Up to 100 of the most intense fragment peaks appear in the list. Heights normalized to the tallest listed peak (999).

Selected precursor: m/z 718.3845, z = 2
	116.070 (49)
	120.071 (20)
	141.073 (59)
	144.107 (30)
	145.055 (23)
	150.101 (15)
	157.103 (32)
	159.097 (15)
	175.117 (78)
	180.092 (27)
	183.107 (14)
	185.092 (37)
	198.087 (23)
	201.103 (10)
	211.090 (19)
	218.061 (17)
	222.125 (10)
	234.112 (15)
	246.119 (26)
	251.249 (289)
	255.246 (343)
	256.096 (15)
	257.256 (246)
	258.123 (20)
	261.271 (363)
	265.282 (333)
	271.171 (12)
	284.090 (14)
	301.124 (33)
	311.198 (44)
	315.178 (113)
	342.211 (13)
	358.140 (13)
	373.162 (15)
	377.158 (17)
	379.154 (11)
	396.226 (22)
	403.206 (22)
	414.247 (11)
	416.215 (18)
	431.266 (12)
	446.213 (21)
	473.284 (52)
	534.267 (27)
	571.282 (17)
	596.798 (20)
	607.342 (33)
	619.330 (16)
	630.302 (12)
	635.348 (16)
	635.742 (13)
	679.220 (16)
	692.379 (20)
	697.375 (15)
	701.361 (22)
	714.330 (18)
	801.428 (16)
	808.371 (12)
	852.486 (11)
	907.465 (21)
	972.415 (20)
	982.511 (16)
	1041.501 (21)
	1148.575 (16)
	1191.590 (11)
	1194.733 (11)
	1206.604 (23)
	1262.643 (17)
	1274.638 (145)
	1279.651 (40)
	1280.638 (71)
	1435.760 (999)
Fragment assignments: 175.12 y_1, 473.28 y_4, 801.43 y_8, 635.35 b_3, 692.38 b_4, 1148.58 b_9, 342.21 y_3-17, 571.28 y_5-17
Peptide candidates:
1) [+304.2071]-GC[+57.0215]LGVGDNALR - 90%
Calculated mass: 1434.7574 Da
Mass error: -2.0 ppm
Source protein: F-box/LRR-repeat protein 20 (LOC100767550, A0A9J7G936)
Taxon: Cricetulus griseus
Observed mass: 1434.754 Da

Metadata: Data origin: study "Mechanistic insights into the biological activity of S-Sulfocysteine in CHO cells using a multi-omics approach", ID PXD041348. The origin of the sample is Cricetulus griseus. The peptides result from digestion with trypsin. Instrument of acquisition: timsTOF Pro.